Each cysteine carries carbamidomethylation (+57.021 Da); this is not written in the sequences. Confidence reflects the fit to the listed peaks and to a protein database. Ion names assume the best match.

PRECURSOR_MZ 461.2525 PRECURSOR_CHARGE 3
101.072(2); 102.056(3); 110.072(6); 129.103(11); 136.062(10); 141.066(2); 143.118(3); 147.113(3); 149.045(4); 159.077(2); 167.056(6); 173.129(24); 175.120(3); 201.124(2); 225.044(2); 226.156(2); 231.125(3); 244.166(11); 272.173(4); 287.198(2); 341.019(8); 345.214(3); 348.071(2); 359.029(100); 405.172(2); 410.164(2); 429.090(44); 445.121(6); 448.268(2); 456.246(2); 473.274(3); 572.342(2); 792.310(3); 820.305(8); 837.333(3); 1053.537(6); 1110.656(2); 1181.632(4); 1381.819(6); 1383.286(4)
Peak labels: 101.072 (immonium Q), 102.056 (immonium E), 110.072 (immonium H), 129.103 (y1-18), 147.113 (y1), 173.129 (a2), 201.124 (b2), 226.156 (y2-18), 244.166 (y2), 345.214 (y3), 448.268 (b4-18), 456.246 (y4-17), 473.274 (y4), 572.342 (y5), 1053.537 (y9), 1181.632 (y10)
Candidates, best first:
1) SIKHENTVQTPK (prob. 0.99)
PTMs: none
Chemical formula: C59H100N18O20
Calculated monoisotopic mass: 1380.7361 Da
Error: -0.3 ppm
Cleavages seen: 7 of 11
Taxon: Mus musculus
Neutral mass: 1380.736 Da
Residues the ladder does not order: S1-I2, H4-T7

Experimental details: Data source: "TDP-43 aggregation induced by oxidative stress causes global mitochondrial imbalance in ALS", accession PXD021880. The biological source of the sample is Mus musculus. The peptides result from digestion with trypsin. Spectra from Q Exactive HF. Processing: isotope clusters collapsed and converted to charge 1; other peaks left as measured.